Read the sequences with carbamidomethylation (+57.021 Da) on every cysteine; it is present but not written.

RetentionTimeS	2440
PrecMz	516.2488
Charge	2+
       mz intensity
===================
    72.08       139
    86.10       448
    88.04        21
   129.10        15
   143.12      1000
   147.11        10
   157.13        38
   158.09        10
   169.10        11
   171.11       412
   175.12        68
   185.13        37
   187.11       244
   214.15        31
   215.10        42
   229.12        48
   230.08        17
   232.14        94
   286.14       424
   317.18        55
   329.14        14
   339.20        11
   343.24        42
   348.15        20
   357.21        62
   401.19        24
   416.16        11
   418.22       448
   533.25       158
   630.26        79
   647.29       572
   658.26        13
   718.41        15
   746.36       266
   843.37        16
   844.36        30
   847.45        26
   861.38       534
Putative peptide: GLDVNDWGR
Certainty: 99%
Modified residues: none | Elemental formula: C44H66N14O15 | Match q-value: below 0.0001 | Protein: Uncharacterized protein (SMACR_03336, A0A8S8ZG01) | Location: 827-835 | Residues whose order the peaks leave open: G1-L2
Peak assignments:
imm(V) 72.08
imm(L/I) 86.10
imm(D) 88.04
a(2) 143.12
y(1)-NH3 158.09
b(2) 171.11
y(1) 175.12
int. DV-CO 187.11
int. DV 215.10
int. LD 229.12
int. ND 230.08
y(2) 232.14
b(3) 286.14
int. DVN 329.14
y(3)-NH3 401.19
int. NDW 416.16
y(3) 418.22
y(4) 533.25
y(5)-NH3 630.26
y(5) 647.29
y(6) 746.36
y(7)-H2O 843.37
y(7)-NH3 844.36
y(7) 861.38

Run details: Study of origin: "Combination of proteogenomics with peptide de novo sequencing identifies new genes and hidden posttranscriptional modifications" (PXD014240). The sample was taken from Sordaria macrospora. Recorded for this sample: strain: R19027 (wild type); genotype: wild type; genome: PRJNA391581; material: mycelium; time: 7 days; medium: BMM liquid medium; method: trypsin digestion, pH 8. For digestion, trypsin was used.